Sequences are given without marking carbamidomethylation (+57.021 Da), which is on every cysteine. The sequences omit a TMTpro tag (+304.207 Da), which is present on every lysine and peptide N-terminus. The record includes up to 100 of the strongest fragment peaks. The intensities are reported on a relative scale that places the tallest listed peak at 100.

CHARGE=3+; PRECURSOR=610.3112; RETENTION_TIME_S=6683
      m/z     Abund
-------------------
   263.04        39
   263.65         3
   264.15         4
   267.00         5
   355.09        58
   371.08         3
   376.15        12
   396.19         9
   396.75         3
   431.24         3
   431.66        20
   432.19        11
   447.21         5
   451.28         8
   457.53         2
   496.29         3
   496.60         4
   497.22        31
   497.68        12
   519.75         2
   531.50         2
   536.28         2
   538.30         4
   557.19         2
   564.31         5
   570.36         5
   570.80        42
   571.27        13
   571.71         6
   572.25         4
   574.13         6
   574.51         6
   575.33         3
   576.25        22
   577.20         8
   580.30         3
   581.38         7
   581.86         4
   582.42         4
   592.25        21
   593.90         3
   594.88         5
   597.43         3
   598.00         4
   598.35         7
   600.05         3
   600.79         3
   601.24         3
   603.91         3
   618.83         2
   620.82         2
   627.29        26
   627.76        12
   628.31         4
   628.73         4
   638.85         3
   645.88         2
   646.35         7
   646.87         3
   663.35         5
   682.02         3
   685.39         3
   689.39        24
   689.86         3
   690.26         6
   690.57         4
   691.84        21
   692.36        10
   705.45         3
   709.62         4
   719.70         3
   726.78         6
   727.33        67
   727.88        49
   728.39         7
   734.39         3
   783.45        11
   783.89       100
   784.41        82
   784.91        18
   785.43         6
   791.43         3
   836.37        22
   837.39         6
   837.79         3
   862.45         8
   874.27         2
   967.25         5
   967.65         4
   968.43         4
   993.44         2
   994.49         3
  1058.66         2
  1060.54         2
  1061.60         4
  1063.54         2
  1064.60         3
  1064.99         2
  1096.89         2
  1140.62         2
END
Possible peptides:
1. GTEAAGAMFLEAIPM(ox) [90%]
Mods: oxidation on M15; Molecular formula: C74[13C]7H130N16[15N]2O25S2; Calculated mass: 1827.9071 Da
Peak annotations:
263.04: y2
376.15: y3
447.21: y4
576.25: y5
689.39: y6
836.37: y7
592.25: b3
663.35: b4
734.39: b5
791.43: b6
396.19: b6²⁺
862.45: b7
431.66: b7²⁺
993.44: b8
497.22: b8²⁺
1140.62: b9
570.80: b9²⁺
627.29: b10²⁺
691.84: b11²⁺
727.33: b12²⁺
783.89: b13²⁺
564.31: a3
577.20: y5 isotope
837.39: y7 isotope

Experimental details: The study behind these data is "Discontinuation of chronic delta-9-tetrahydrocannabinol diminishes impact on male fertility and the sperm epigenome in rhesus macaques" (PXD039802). Source organism: Macaca mulatta. Proteolysis was carried out with trypsin. Mass spectrometer: Orbitrap Fusion. Fragment tolerance: 0.5 m/z.